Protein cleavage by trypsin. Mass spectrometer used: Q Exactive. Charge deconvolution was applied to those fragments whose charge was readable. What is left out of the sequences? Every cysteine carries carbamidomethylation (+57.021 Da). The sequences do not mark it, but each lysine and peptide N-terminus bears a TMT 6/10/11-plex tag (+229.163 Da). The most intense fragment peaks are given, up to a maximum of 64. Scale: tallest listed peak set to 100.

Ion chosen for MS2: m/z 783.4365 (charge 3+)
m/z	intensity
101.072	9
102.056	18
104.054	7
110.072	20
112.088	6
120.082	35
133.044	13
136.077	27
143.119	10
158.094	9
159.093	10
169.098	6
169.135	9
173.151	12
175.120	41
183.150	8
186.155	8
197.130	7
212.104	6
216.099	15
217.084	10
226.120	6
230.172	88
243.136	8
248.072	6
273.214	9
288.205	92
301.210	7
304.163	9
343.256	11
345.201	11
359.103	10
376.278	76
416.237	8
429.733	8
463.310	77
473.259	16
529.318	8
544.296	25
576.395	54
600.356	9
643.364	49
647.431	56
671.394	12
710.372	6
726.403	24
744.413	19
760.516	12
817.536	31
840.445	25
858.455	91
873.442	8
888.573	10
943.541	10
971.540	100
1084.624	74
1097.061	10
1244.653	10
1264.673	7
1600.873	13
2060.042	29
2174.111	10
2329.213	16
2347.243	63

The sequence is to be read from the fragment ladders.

The precursor's neutral mass is 2347.288 Da, given m/z 783.4365 and charge 3+.

From a start of water plus a proton (19.018), the y ions read from the C-terminal end:
y1 376.278: +357.260 = K(+229.16)
y2 463.310: +87.032 = S
y3 576.395: +113.085 = L/I
y4 647.431: +71.036 = A
y5 760.516: +113.085 = L/I
y6 817.536: +57.020 = G
y7 888.573: +71.037 = A
y? 1264.673: +376.100 = a gap, left open
Subtracting the last y ion from MH+: 1083.62 = a gap, left open

For the b series, read from the N-terminus and start from a proton (1.007):
b1 301.210: +300.203 = A with the terminal +229.16
b3 473.259: +172.049 = a mass that would fit D + G
b4 544.296: +71.037 = A
b5 643.364: +99.068 = V
b6 744.413: +101.049 = T
b7 858.455: +114.042 = N
b8 971.540: +113.085 = L/I
b9 1084.624: +113.084 = L/I
b10 1244.653: +160.029 = C(+57.02)

Joining the ladders at b 1244.653 and y 888.573: 216.08 = a mass that would fit D + T, or E + S

So far the sequence reads A[172.049 Da]AVTNLLC[216.08 Da]AGLALSK, with masses in place of the unread parts. L is written for L/I.

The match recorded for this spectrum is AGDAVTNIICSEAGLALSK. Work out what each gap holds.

172.049 Da is GD, whose residues add up to 172.048.
216.08 Da is SE, whose residues add up to 216.075.
The whole peptide comes to 2347.282 Da, against 2347.288 measured.

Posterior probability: 0.99
Assignments: E immonium at 102.056, C(cam) immonium at 133.044, TN internal at 216.099, SE internal at 217.084, whole tag at 230.172, CS internal at 248.072, a1 at 273.214, b1 at 301.210, y1 at 376.278, y2 at 463.310, b3 at 473.259, b4 at 544.296, y3 at 576.395, b5 at 643.364, y4 at 647.431, b6-18 at 726.403, b6 at 744.413, y5 at 760.516, y6 at 817.536, b7-18 at 840.445, b7 at 858.455, y7 at 888.573, a8 at 943.541, b8 at 971.540, b9 at 1084.624, b10 at 1244.653, y10 at 1264.673